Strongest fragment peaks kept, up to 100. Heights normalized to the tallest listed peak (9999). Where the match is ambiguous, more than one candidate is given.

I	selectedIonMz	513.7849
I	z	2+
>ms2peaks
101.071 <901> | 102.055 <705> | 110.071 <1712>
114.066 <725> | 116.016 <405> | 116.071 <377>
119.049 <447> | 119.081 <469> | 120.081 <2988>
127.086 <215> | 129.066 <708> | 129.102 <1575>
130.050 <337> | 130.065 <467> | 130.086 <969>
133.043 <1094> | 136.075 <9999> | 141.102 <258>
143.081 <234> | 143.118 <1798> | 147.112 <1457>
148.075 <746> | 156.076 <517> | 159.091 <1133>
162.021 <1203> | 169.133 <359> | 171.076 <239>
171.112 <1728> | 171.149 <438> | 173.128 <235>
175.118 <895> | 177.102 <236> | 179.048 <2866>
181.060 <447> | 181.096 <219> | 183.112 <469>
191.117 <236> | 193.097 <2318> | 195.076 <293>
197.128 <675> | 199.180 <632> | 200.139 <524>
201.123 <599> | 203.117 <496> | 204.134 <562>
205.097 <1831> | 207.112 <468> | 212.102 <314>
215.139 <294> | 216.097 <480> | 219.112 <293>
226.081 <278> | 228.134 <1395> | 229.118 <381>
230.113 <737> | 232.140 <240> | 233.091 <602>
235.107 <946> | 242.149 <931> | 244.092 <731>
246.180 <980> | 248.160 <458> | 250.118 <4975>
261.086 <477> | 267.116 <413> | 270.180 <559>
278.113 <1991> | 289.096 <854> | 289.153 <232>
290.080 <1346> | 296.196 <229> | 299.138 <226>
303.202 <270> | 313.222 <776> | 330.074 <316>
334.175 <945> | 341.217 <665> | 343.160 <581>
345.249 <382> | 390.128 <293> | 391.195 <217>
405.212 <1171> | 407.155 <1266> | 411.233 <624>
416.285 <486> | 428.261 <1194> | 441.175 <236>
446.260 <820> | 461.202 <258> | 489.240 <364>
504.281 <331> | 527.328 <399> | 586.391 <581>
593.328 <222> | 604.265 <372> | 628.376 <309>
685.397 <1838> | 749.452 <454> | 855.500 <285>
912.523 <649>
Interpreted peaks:
147.11,y1 +K
246.18,y2 +V
586.39,y5 +NLL
749.45,y6 +Y
278.11,b3 +YGG
441.18,b4 +Y
129.10,y1-H2O
130.09,y1-NH3
193.10,a2
250.12,a3
341.22,int NLL
391.20,int YNL
504.28,int YNLL
136.08,Y immonium
Candidate peptides:
- YGGYNLLVK (85%)
- anything else (15%)
Modifications: none
Elemental formula: C49H75N11O13
Monoisotopic mass: 1025.5546 Da
Intensity explained: 32%
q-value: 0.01
Precursor neutral mass: 1025.555 Da
Residues whose order the peaks leave open: Y1-G3, N5-L7

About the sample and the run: Protease used: trypsin.